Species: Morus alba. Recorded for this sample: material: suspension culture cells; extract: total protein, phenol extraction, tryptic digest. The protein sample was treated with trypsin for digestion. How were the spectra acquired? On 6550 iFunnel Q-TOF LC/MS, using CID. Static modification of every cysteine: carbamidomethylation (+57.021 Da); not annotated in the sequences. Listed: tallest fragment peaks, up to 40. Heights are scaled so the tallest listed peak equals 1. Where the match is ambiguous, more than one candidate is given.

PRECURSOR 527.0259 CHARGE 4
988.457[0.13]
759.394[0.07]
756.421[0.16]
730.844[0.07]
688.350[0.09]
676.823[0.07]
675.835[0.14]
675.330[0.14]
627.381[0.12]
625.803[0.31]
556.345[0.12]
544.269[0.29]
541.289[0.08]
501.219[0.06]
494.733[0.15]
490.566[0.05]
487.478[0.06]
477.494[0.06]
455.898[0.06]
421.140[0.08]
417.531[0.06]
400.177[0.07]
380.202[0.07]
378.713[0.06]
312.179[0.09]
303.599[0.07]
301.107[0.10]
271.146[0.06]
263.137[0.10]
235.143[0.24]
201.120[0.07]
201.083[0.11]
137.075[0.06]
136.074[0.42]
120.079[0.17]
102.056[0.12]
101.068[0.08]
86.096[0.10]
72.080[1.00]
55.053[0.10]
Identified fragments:
immonium V 72.080
immonium Y 136.074
y11^2+ 625.803
y10^2+ 544.269
int. VY-28 235.143
immonium F 120.079
b7 756.421
y9^2+ 494.733
y12^2+ M+1 675.835
y12^2+ 675.330
y9 988.457
b5 556.345
b6 627.381
immonium E 102.056
int. VY 263.137
immonium L/I 86.096
y6 688.350
y2 312.179
y5 541.289
y7^2+ 380.202
y7 759.394
y13-18^2+ 730.844
y5^2+ 271.146
y11^3+ 417.531
b7^2+ 378.713
Match: K(carb)LASLAEVYVNDAFGTAHR [tentative] / (carb)-KLASLAEVYVNDAFGTAHR [tentative]
The peaks do not settle the modification site.